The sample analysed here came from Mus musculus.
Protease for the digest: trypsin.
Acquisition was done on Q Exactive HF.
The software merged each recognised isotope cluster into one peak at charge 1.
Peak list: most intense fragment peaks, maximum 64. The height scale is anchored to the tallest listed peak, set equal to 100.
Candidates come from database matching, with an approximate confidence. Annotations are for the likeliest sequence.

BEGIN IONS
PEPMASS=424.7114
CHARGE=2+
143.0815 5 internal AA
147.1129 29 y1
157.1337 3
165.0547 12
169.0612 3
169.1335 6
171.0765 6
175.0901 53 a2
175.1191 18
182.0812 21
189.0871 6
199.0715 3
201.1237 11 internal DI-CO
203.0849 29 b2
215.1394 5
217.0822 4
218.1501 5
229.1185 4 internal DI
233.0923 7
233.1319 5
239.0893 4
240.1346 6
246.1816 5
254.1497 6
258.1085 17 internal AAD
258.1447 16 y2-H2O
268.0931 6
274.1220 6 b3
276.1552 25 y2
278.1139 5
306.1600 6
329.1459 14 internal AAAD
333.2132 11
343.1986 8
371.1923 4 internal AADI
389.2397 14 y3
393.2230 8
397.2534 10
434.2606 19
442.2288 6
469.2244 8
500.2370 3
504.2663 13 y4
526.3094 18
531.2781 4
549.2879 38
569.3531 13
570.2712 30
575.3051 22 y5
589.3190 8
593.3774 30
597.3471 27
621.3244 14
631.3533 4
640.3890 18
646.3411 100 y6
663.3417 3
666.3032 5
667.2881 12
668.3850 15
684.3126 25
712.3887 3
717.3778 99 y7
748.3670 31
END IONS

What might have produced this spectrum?
MAAADIEK (99%)

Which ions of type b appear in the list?
b2 and b3.